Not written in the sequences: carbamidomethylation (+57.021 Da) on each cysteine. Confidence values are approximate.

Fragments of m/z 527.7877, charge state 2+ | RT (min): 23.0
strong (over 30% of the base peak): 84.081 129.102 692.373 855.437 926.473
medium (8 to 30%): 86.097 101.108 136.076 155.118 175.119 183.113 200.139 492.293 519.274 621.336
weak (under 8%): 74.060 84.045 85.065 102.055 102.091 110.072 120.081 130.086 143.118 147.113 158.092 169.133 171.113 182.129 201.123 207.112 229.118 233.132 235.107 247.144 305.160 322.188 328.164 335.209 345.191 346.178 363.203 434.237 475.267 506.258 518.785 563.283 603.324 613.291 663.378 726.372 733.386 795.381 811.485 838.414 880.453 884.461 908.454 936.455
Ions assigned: 175.119 y1 +R; 322.188 y2 +F; 492.293 y4 +GL; 621.336 y5 +E; 692.373 y6 +A; 855.437 y7 +Y; 926.473 y8 +A; 200.139 b2 +KA; 363.203 b3 +Y; 434.237 b4 +A; 563.283 b5 +E; 733.386 b7 +GL; 880.453 b8 +F; 158.092 y1-NH3; 305.160 y2-NH3; 475.267 y4-NH3; 603.324 y5-H2O; 838.414 y7-NH3; 908.454 y8-H2O; 182.129 b2-H2O; 183.113 b2-NH3; 345.191 b3-H2O; 346.178 b3-NH3; 101.108 a1; 335.209 a3; 518.785 precursor-H2O++; 519.274 precursor-NH3++; 143.118 int. GL-CO; 171.113 int. GL; 207.112 int. AY-CO; 235.107 int. AY; 84.045 imm. E-H2O; 84.081 imm. K-NH3; 86.097 imm. L/I; 102.055 imm. E; 120.081 imm. F; 136.076 imm. Y
Hits:
1. KAYAEGLFR [99%]
Elemental formula: C49H75N13O13
Mass error: +0.1 ppm
Bonds covered: 7 of 8
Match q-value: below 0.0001
Source protein: MON2 protein (SMACR_03354, A0A8S8ZKV0)
Location: 1519-1527
Species: Sordaria macrospora
Residues whose order the peaks leave open: G6-L7

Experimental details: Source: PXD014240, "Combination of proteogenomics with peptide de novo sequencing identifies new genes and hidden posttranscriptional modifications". The analysed material came from Sordaria macrospora. Conditions of this sample: strain: R19027 (wild type); genotype: wild type; genome: PRJNA391581; material: mycelium; time: 7 days; medium: BMM liquid medium; method: trypsin digestion, pH 8. Digestion was done with trypsin.